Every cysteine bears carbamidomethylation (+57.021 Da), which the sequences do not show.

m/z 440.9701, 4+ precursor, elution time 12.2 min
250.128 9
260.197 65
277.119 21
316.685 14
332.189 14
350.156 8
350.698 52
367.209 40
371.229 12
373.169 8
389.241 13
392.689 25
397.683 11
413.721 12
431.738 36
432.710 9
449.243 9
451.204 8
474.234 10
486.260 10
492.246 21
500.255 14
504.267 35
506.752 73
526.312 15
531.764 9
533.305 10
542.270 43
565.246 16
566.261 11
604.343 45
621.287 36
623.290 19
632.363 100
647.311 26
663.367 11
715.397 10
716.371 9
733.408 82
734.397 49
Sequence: RQLQHYADALNTHHG
Probability correct: 0.99
Runners-up: none close
PTMs: none; Chemical formula: C75H113N27O23; Monoisotopic mass: 1759.8503 Da; Share of listed intensity explained: 24%; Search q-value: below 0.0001; Protein: Sigma 54 modulation protein (MXAN_0457, Q1DF46); Protein's organism: Myxococcus xanthus; Neutral mass: 1759.851 Da; Stretches of unproven order: R1-Q4, H13-G15
Marked peaks:
350.16 → y3+
451.20 → y4+
565.25 → y5+
432.71 → y8++
526.31 → b4+
663.37 → b5+
332.19 → b5++
413.72 → b6++
449.24 → b7++
506.75 → b8++
542.27 → b9++
647.31 → b11-NH3++

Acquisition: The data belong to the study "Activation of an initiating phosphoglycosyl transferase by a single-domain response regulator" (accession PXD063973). The material is from Myxococcus xanthus DK 1622. Recorded for this sample: strain: DK1622 background; material: cells. enzyme=trypsin. Instrument and fragmentation method: Orbitrap Exploris 480, HCD.